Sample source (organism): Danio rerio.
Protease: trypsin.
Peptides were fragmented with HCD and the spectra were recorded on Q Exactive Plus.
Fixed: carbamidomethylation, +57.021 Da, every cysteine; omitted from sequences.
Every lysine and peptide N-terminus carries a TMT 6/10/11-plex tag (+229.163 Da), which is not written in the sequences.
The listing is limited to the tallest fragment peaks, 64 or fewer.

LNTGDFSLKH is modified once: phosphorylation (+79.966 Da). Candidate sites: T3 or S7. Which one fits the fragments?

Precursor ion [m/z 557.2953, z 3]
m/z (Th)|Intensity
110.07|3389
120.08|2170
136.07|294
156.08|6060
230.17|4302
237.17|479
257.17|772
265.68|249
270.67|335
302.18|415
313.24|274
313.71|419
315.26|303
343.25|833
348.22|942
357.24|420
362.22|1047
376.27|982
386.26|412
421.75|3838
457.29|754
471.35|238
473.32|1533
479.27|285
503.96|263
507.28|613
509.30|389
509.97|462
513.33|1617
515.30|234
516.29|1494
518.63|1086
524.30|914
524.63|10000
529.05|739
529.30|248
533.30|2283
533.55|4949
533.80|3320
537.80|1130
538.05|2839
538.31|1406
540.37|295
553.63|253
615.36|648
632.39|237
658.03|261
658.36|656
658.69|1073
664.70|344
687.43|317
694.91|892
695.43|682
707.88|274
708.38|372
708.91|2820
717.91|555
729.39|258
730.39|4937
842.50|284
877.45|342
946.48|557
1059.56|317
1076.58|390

b4 at 615.36, b5 at 730.39 and b6 at 877.45 can be explained by S7 but not by T3. So it is S7: LNTGDFS(+79.97)LKH.

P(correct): 99%
Assignments: y1 156.08, y2 513.33, y2 2+ 257.17, y3 2+ 313.71, b1 343.25, b2 457.29, b4 615.36, b5 730.39, b6 877.45, y4-H3PO4 695.43, y4-H3PO4 2+ 348.22, y5-H3PO4 842.50, y5-H3PO4 2+ 421.75, y6-H3PO4 2+ 479.27, b7-H3PO4 946.48, b8-H3PO4 1059.56, b9-H3PO4 2+ 708.91, a1 315.26, precursor-H3PO4 3+ 524.63, int LK 471.35, immonium H 110.07, immonium F 120.08, tag ion 230.17